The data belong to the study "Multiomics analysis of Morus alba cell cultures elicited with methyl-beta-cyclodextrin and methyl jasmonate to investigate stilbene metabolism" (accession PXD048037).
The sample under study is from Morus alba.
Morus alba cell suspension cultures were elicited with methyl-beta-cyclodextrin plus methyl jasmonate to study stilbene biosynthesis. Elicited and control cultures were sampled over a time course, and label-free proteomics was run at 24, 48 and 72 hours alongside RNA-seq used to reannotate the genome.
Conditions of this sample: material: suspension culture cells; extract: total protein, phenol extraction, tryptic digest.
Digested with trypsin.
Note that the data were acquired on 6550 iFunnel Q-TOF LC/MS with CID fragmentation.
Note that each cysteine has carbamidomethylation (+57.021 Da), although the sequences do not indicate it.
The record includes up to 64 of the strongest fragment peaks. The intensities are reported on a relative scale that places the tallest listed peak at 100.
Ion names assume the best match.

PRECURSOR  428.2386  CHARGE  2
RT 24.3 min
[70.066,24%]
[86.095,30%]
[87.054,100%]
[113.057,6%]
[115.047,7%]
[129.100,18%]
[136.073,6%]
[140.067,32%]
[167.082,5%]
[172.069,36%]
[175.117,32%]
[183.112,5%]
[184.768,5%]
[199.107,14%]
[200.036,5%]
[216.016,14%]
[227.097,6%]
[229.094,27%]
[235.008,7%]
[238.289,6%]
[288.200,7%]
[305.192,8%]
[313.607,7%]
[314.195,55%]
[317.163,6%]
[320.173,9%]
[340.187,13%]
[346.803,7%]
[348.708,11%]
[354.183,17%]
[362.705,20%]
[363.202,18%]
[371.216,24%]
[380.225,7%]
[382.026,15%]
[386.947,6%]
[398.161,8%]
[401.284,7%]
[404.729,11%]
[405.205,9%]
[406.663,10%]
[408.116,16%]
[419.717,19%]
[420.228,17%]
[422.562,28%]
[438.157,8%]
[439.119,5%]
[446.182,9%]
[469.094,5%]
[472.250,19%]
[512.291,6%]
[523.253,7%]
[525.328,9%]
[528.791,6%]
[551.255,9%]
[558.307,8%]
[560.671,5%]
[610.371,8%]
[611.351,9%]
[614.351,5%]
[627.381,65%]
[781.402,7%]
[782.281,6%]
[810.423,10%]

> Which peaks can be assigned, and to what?
87.054: a2; 627.381: y5; 314.195: y5 2+; 175.117: y1; 86.095: immonium L/I; 229.094: b3; 371.216: y6 2+; 70.066: immonium P; 362.705: y6-NH3 2+; 419.717: precursor-NH3 2+; 340.187: int(PEI); 551.255: b6-NH3; 438.157: b5-NH3; 305.192: y5-H2O 2+; 401.284: y3; 288.200: y2

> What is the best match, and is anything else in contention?
GGNPEIIR, probability 95%

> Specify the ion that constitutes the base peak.
The signal at m/z 87.054 is annotated a2: the first 2 residues (GG), charge 1+, minus CO.